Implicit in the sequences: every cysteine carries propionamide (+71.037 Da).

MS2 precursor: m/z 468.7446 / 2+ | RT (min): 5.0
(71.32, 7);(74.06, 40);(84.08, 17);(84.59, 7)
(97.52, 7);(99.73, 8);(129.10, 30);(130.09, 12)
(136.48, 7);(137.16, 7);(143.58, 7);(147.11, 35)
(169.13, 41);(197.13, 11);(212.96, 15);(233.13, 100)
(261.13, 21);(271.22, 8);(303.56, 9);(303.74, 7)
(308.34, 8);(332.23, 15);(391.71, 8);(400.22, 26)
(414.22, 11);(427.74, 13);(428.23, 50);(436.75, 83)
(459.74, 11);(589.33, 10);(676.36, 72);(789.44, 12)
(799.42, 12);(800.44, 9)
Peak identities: 84.08 K-NH3 immonium, 129.10 y1-H2O+, 130.09 y1-NH3+, 147.11 y1+, 197.13 b2-CH4SO+, 233.13 a2+, 261.13 b2+, 332.23 y3+, 436.75 parent-CH4SO++, 459.74 parent-H2O++, 589.33 y5+, 676.36 y6+, 789.44 y7+
Best candidate: M(ox)LSEQGKK
Est. probability: 0.99
Molecular formula: C38H69N11O14S | Theoretical neutral mass: 935.4746 Da | Mass error: +0.0 ppm | Explained intensity: 58% | Cleavages seen: 5 of 7 | Protein: NAD(P) transhydrogenase, mitochondrial (NNT, P11024) | Measured neutral mass: 935.475 Da | Stretches of unproven order: E4-Q5, G6-K7

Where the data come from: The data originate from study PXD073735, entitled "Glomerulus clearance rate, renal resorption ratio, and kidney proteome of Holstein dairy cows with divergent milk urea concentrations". Organism: Bos taurus. Experimental condition: strain: German Holstein; material: kidney cortex and medulla; medium: total mixed ration, 15% crude protein. Digestion protease: trypsin. The spectra were recorded on Q Exactive HF.